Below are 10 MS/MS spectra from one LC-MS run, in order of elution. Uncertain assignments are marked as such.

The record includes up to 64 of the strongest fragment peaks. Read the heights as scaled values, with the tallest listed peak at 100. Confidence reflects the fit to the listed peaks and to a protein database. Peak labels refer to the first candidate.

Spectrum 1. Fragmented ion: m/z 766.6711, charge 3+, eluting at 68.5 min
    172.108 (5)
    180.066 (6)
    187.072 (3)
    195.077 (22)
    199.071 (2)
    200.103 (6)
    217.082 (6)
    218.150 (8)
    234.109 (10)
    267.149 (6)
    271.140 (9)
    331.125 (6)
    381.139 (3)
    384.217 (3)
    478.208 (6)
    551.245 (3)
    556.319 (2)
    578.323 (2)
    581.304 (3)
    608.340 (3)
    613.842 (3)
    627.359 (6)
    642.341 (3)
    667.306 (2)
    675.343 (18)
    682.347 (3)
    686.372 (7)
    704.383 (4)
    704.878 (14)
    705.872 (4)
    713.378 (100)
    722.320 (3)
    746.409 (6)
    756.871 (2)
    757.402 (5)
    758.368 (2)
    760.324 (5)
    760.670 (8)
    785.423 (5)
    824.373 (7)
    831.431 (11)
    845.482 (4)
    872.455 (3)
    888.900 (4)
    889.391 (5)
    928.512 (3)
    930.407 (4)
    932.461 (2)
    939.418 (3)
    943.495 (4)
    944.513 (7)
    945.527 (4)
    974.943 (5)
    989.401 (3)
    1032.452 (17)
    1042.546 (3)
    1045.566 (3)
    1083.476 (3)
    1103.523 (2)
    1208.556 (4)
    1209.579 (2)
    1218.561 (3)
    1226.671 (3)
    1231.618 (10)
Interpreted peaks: {"y2 +TN": 234.109, "b5": 556.319, "b6 +A": 627.359, "b8 +SA": 785.423, "b9 +S": 872.455, "b10 +A": 943.495, "b11 +C(+57.02)": 1103.523, "b12 +D": 1218.561, "b16^2": 824.373, "b17^2 +E": 888.900, "b18^2 +T": 939.418, "b19^2 +A": 974.943, "b20^2 +D": 1032.452, "y2-NH3": 217.082, "y3-H2O": 331.125, "b8-H2O^2": 384.217, "b18-H2O^2": 930.407, "prec-H2O^3": 760.324, "prec-NH3^3": 760.670, "int(QAA)": 271.140}
Interpretation: RSLQAASASAC(+57.02)DKADDETADTN selected as M+1 (0.99)
PTMs: carbamidomethylation on C11; Elemental formula: C88H145N29O41S; Share of listed intensity explained: 26%; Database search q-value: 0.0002

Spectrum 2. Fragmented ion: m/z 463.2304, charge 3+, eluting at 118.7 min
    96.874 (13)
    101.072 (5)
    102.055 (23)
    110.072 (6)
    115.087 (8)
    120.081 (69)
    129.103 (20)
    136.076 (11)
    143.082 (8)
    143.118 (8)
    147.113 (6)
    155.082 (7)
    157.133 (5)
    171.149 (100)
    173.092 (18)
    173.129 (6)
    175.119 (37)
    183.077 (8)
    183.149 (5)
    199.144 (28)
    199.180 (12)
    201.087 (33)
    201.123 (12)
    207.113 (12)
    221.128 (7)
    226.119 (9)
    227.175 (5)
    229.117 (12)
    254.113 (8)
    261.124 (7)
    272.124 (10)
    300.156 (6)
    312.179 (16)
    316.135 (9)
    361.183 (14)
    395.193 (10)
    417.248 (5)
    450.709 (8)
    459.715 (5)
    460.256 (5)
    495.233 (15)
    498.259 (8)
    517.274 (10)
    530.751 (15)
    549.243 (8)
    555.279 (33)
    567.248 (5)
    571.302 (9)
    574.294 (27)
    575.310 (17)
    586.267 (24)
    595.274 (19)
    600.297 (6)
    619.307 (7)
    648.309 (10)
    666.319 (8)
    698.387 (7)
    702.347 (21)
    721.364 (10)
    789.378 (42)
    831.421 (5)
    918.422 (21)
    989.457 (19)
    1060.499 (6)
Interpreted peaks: {"y1 +R": 175.119, "y2 +H": 312.179, "y3 +W": 498.259, "y4 +G": 555.279, "y5 +F": 702.347, "y6 +S": 789.378, "y6^2": 395.193, "y7 +E": 918.422, "y7^2": 459.715, "y8 +A": 989.457, "y8^2": 495.233, "y9 +A": 1060.499, "y9^2": 530.751, "y10^2 +E": 595.274, "b2 +VV": 199.144, "y7-H2O^2": 450.709, "y10-H2O^2": 586.267, "a2": 171.149, "int(AA-CO)": 115.087, "int(AA)": 143.082, "int(EA-CO)": 173.092, "int(EA-H2O)": 183.077, "int(EA)": 201.087, "int(VE-CO)": 201.123, "int(VE)": 229.117, "int(EAA-H2O)": 254.113, "int(EAA)": 272.124, "int(VEA)": 300.156, "immonium E": 102.055, "immonium H": 110.072, "immonium F": 120.081}
Interpretation: VVEAAESFGWHR (0.99)
PTMs: none; Elemental formula: C63H90N18O18; Share of listed intensity explained: 68%; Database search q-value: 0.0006

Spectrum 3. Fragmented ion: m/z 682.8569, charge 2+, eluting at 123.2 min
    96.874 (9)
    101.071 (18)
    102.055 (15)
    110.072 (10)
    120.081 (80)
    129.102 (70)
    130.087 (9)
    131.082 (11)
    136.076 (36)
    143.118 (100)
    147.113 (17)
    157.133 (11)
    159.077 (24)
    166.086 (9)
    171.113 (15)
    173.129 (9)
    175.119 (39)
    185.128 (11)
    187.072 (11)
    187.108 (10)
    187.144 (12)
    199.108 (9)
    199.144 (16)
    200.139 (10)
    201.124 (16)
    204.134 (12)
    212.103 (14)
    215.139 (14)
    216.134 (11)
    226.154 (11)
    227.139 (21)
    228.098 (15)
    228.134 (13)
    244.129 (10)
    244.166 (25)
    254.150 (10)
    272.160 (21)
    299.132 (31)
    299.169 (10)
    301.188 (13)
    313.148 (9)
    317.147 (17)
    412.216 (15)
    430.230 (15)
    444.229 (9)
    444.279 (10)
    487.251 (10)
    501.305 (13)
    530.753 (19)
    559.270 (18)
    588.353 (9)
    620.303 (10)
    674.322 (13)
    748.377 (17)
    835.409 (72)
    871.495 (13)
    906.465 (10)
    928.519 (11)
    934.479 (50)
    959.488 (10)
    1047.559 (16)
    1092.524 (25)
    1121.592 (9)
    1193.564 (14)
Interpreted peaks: {"y1 +R": 175.119, "y7": 748.377, "y8 +S": 835.409, "y9 +V": 934.479, "y10 +L": 1047.559, "b2 +SA": 159.077, "b4 +SA": 317.147, "b5 +L": 430.230, "b3-H2O": 228.098, "b4-H2O": 299.132, "b5-H2O": 412.216, "a2": 131.082, "int(AAT)": 244.129, "int(SAL-H2O)": 254.150, "int(SAL)": 272.160}
Interpretation: SASALVSC(+57.02)AATVAR selected as M+1 (0.99)
PTMs: carbamidomethylation on C8; Elemental formula: C55H98N18O20S; Share of listed intensity explained: 30%; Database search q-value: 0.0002

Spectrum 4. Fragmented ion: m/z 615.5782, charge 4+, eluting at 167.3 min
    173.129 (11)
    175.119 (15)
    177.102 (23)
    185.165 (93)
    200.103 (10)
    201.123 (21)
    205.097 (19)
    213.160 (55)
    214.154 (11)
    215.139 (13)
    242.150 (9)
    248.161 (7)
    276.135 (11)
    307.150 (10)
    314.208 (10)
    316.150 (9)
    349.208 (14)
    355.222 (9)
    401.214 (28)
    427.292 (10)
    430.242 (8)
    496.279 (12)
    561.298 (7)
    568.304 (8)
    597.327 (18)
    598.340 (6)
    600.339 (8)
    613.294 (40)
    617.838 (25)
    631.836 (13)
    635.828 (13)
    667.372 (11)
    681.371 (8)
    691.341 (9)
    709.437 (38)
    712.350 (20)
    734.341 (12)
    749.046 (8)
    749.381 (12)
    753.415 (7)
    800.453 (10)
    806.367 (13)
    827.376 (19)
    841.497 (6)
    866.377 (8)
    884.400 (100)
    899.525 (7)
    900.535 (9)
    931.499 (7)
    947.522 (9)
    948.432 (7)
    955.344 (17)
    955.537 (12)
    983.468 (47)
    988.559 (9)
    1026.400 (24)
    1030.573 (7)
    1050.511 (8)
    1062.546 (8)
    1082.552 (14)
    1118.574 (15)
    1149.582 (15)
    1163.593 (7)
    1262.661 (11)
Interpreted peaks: {"y2 +TK": 248.161, "y3 +T": 349.208, "y4 +F": 496.279, "y5 +T": 597.327, "y6 +D": 712.350, "y7 +D": 827.376, "y8 +G": 884.400, "y9 +V": 983.468, "y20^3": 749.046, "b2 +LV": 213.160, "b11": 1262.661, "b11^2": 631.836, "y21-H2O^2": 1163.593, "a2": 185.165, "int(LS-CO)": 173.129, "int(LS)": 201.123, "int(TL)": 215.139, "int(TLV)": 314.208, "int(LSD)": 316.150, "y20^3+i": 749.381}
Interpretation: LVLSDFN(+0.98)KKDTLVVGDDTFTTK selected as M+2 (0.90)
PTMs: deamidation on N7; Elemental formula: C110H177N25O38; Share of listed intensity explained: 47%

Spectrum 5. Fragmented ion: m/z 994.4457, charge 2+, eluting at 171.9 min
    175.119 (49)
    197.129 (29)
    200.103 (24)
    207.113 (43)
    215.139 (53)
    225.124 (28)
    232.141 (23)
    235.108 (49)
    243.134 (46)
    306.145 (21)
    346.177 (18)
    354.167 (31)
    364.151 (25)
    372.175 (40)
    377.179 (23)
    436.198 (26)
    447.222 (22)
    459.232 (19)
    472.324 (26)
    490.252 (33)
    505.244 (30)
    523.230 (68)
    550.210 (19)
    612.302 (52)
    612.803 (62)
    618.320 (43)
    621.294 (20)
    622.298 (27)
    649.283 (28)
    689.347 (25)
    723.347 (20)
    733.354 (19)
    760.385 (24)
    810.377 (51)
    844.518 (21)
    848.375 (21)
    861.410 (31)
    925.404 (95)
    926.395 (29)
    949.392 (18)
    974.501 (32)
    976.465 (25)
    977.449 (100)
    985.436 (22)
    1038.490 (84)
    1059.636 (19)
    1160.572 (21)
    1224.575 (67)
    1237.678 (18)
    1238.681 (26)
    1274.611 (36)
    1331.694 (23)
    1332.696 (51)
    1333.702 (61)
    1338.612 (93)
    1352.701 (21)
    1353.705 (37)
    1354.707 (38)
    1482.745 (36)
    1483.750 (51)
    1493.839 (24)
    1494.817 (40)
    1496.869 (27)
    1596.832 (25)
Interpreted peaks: {"y1 +R": 175.119, "y2 +G": 232.141, "y4 +GM(+15.99)": 436.198, "y5 +S": 523.230, "y6 +V": 622.298, "y7 +T": 723.347, "y8 +S": 810.377, "y9 +D": 925.404, "y10 +L": 1038.490, "y11 +W": 1224.575, "y12 +N": 1338.612, "b2 +AY": 235.108, "b3 +E": 364.151, "b5 +EG": 550.210, "b6 +V": 649.283, "y5-CH4SO": 459.232, "y9-CH4SO": 861.410, "y11-CH4SO": 1160.572, "y12-CH4SO": 1274.611, "a2": 207.113, "prec-NH3^2": 985.436}
Interpretation: AYEEGVNWLDSTVSGM(+15.99)GR selected as M+1 (0.99)
PTMs: oxidation on M16; Elemental formula: C84H127N23O31S; Share of listed intensity explained: 39%; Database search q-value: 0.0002

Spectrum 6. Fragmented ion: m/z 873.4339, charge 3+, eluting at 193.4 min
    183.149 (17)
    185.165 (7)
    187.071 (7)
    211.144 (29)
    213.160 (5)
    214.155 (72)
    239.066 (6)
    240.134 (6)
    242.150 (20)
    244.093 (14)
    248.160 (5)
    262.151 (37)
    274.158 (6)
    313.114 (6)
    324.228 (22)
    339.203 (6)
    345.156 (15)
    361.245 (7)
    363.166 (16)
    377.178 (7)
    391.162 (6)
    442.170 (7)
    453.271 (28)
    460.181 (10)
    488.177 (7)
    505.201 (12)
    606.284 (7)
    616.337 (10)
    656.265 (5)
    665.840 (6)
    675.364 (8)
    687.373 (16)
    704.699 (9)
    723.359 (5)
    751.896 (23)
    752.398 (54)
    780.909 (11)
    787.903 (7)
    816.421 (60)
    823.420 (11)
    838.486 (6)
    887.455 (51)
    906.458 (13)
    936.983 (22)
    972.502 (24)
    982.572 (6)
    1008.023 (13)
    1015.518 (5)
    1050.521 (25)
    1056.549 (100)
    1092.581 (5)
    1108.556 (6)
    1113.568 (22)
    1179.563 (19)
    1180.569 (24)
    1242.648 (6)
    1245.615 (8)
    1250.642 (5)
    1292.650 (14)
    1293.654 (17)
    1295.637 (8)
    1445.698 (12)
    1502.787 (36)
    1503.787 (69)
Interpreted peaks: {"y2 +TK": 248.160, "y3 +L": 361.245, "y7": 675.364, "y14^2": 665.840, "y16^2 +MI": 787.903, "y17^2 +A": 823.420, "y18^2 +Q": 887.455, "y19^2 +V": 936.983, "y20^2 +A": 972.502, "y21^2 +A": 1008.023, "y22^2 +P": 1056.549, "y23^2 +N": 1113.568, "b2 +AD": 187.071, "b3 +G": 244.093, "b4 +F": 391.162, "b5 +N": 505.201, "b5-NH3": 488.177, "b7-NH3": 656.265, "a4": 363.166, "int(PAA)": 240.134, "int(AAV)": 242.150, "int(PAAV)": 339.203}
Interpretation: ADGFNPAAVQAMINRGDAAAAAGDLTK selected as M+2 (0.99)
PTMs: none; Elemental formula: C110H178N34O38S; Share of listed intensity explained: 33%; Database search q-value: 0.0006

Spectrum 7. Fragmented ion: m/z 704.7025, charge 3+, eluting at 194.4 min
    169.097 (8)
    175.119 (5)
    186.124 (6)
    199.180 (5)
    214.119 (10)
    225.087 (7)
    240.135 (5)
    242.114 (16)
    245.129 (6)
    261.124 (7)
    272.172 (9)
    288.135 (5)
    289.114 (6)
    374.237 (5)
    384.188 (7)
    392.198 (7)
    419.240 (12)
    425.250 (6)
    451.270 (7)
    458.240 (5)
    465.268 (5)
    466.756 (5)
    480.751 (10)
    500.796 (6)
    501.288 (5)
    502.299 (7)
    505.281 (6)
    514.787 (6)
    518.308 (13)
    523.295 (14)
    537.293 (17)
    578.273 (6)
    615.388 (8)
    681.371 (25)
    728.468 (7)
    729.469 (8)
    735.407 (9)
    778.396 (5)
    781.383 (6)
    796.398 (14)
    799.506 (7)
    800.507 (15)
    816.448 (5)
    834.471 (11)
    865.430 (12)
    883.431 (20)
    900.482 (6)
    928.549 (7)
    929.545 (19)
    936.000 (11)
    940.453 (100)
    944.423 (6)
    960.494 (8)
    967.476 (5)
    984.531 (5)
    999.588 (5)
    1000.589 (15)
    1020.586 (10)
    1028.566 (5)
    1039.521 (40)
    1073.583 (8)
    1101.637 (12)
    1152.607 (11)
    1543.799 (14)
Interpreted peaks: {"y1 +R": 175.119, "y2 +P": 272.172, "y3 +F": 419.240, "y4 +V": 518.308, "y5 +Y": 681.371, "y6 +D": 796.398, "y7 +S": 883.431, "y8 +G": 940.453, "y9 +V": 1039.521, "y10 +L": 1152.607, "y13 +PFF": 1543.799, "y16^2 +AGK": 900.482, "y17^2 +A": 936.000, "y18^2 +P": 984.531, "b2 +(+57.02)-SP": 242.114, "b4 +AA": 384.188, "b9": 960.494, "b9^2": 480.751, "b10 +L": 1073.583, "b10^2": 537.293, "y6-H2O": 778.396, "a2": 214.119, "int(PA)": 169.097, "int(GK)": 186.124, "int(PAA)": 240.135, "int(PF)": 245.129, "int(PFF)": 392.198, "int(PAAGK)": 425.250, "int(PFFL)": 505.281}
Interpretation: (+57.02)-SPAAGKPFFLVGSDYVFPR (0.85) or anything else (0.15)
PTMs: carbamidomethylation on the N-terminus; Elemental formula: C101H146N24O26; Share of listed intensity explained: 60%; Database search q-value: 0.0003

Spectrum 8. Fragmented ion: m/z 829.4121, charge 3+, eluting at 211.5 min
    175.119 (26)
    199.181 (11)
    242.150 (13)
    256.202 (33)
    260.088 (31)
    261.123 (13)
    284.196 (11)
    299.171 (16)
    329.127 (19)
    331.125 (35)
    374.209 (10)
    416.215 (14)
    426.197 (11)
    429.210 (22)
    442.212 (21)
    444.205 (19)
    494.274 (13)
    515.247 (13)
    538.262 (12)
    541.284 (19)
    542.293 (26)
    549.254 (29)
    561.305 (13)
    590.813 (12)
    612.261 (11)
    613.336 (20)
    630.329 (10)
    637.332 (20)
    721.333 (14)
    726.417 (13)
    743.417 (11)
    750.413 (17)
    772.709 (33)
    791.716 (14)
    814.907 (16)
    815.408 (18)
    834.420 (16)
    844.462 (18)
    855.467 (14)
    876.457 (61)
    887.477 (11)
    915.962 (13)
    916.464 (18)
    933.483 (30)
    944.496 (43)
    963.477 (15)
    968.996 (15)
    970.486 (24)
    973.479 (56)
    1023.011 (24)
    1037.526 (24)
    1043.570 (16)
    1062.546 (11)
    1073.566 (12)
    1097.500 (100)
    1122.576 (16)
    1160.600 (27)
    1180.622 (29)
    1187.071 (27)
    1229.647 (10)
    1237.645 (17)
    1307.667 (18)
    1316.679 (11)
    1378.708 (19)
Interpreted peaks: {"y1 +R": 175.119, "y4 +FTD": 538.262, "y5 +V": 637.332, "y6 +I": 750.413, "y7 +H": 887.477, "y8 +G": 944.496, "y9 +V": 1043.570, "y10 +W": 1229.647, "y11 +S": 1316.679, "y17^2": 915.962, "y4-NH3^2": 261.123, "y17^2+i": 916.464}
Interpretation: (+42.01)-VGPM(+15.99)VNGDGLATSWVGHIVFTDR (0.35) or anything else (0.65)

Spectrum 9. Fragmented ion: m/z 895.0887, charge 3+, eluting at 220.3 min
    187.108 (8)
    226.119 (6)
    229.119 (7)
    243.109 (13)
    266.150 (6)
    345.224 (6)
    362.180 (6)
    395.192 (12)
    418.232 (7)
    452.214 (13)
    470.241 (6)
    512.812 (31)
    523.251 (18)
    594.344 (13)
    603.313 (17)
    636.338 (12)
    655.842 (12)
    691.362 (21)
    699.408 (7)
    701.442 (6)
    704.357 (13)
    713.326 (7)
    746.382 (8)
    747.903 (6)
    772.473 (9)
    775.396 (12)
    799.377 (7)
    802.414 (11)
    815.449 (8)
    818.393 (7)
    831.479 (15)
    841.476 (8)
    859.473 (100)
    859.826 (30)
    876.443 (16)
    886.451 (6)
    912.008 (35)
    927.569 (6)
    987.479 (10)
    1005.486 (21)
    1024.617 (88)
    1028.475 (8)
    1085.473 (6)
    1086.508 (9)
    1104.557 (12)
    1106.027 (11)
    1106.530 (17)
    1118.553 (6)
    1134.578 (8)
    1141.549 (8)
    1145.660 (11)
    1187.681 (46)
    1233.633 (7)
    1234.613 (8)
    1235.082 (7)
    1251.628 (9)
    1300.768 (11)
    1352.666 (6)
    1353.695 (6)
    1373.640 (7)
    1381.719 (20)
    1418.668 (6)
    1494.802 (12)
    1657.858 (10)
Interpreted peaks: {"y19^2": 1106.027, "y20^2 +A": 1141.549, "y9-NH3": 1104.557, "a2": 187.108, "y19^2+i": 1106.530}
Interpretation: DVDAAGVDLDAWFADRDVQAYVDR selected as M+1 (0.60) or anything else (0.40)

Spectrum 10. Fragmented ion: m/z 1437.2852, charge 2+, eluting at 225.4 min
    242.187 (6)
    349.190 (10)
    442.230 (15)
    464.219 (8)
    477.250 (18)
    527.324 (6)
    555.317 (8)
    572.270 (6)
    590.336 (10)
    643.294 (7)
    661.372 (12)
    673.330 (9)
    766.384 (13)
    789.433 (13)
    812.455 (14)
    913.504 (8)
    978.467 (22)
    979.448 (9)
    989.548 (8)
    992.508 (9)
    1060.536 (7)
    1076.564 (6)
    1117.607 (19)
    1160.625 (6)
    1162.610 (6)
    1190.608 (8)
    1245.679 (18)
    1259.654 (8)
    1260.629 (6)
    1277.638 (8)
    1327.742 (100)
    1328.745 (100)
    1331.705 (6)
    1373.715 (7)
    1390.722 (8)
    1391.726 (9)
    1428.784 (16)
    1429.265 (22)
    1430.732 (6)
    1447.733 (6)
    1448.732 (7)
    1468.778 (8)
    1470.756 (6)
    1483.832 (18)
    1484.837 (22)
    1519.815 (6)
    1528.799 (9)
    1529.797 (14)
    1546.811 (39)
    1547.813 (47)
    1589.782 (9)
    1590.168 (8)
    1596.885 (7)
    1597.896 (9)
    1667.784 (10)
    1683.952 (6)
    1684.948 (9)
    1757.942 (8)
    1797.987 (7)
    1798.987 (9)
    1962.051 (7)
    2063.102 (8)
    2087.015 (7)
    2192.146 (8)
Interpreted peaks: -
Interpretation: unknown

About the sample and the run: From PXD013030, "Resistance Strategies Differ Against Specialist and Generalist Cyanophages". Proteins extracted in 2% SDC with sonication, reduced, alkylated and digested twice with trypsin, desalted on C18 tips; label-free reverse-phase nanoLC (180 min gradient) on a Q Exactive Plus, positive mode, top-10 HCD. Recorded for this sample: organism: Synechococcus; treatment: cyanophage infection. Proteins were cut into peptides with trypsin. Fragmentation by HCD.